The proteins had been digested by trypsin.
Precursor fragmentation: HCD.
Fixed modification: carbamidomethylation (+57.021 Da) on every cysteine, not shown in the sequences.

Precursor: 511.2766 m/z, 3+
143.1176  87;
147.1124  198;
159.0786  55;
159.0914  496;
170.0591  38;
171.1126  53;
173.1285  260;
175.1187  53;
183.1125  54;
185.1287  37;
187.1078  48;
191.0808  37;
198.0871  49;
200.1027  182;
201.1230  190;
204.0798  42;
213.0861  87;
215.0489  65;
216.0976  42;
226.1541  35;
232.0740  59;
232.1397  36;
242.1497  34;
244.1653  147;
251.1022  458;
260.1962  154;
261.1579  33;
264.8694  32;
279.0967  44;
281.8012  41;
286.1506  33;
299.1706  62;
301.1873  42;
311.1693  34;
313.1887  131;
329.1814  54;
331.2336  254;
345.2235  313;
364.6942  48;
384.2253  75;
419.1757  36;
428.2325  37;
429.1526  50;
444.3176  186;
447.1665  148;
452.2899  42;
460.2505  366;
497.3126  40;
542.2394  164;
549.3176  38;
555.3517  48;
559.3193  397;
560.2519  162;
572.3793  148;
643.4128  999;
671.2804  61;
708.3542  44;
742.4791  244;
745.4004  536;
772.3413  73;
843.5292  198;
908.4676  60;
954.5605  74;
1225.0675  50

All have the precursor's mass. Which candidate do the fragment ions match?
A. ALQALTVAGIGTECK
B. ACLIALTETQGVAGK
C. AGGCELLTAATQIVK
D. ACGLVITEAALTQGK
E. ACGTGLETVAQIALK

E, namely ACGTGLETVAQIALK. Matches (b and y ions) = 5 for A, 3 for B, 2 for C, 2 for D and 11 for E.

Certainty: 0.99
Ion assignments:
y1 147.1124
y2 260.1962
y3 331.2336
y4 444.3176
y5 572.3793
y6 643.4128
y7 742.4791
y8 843.5292
b2 232.0740
b5 447.1665
b6 560.2519
y5-NH3 555.3517
y9-H2O 954.5605
b5-H2O 429.1526
b6-H2O 542.2394
b7-H2O 671.2804
a2 204.0798
internal GTG-H2O 198.0871
internal GTG 216.0976
internal VAQ 299.1706
internal AQI 313.1887
internal GTGL 329.1814
internal AQIA 384.2253
Probably mixed in: DYWVDIGR (2+, m/z 512.25): y1 175.1187, y2 232.1397, b2 279.0967, y3 345.2235, y4 460.2505, y5 559.3193, y6 745.4004, y7 908.4676